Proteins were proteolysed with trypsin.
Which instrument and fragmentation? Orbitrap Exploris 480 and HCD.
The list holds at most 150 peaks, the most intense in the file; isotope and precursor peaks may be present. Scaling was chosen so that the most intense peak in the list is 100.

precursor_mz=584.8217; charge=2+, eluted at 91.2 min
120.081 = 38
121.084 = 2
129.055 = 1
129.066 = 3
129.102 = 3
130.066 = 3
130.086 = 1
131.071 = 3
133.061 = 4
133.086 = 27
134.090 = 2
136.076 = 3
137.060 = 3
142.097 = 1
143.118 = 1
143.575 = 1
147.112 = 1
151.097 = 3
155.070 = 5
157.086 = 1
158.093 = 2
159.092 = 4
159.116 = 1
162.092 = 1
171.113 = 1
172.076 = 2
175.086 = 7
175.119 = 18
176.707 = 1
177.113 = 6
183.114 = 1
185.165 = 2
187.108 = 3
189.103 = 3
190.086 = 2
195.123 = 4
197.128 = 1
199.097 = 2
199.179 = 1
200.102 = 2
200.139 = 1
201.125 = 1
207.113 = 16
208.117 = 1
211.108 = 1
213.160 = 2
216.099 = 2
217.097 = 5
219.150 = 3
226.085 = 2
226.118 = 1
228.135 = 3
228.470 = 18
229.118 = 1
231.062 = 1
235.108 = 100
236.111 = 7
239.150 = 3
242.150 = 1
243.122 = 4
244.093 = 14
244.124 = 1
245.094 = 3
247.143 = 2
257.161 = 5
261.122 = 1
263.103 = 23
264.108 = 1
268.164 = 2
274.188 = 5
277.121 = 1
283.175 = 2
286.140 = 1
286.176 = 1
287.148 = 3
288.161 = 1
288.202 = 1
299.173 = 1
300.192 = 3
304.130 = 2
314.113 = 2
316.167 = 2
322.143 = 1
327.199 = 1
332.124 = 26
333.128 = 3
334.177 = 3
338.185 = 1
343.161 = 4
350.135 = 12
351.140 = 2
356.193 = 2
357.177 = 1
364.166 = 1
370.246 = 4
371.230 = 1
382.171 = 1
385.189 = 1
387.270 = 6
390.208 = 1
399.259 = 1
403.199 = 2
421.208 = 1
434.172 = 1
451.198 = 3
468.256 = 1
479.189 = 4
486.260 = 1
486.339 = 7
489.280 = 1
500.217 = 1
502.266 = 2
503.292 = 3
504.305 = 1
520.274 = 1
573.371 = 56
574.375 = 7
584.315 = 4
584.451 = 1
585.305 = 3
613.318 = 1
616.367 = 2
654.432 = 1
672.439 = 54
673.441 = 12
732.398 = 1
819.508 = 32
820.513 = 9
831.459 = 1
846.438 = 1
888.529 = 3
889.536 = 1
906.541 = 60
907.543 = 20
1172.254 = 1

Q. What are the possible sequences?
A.
  DFSFVSVLVR, 99%

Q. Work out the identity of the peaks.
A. 235.108 = a2, 906.541 = y8, 573.371 = y5, 672.439 = y6, 120.081 = Imm-F, 819.508 = y7, 332.124 = b3-H2O, 263.103 = b2, 907.543 = y8 iso1, 175.119 = y1, 350.135 = b3, 673.441 = y6 iso1, 820.513 = y7 iso1, 574.375 = y5 iso1, 236.111 = a2 iso1, 486.339 = y4, 387.270 = y3, 274.188 = y2, 257.161 = y2-NH3, 479.189 = b4-H2O, 370.246 = y3-NH3, 888.529 = y8-H2O, 300.192 = SVL internal, 333.128 = b3-H2O iso1, 187.108 = VS internal, 219.150 = FV-CO internal, 334.177 = SFV internal, 158.093 = y1-NH3, 121.084 = Imm-F iso1, 247.143 = FV internal, 351.140 = b3 iso1, 185.165 = VL-CO internal, 213.160 = VL internal, 316.167 = SFV-H2O internal, 268.164 = VSV-H2O internal, 399.259 = VSVL internal, 322.143 = a3, 264.108 = b2 iso1, 286.176 = VSV internal, 654.432 = y6-H2O, 889.536 = y8-H2O iso1, 421.208 = SFVS internal

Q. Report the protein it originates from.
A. Zinc finger protein 345 (ZNF345, Q14585), residues 70 to 79.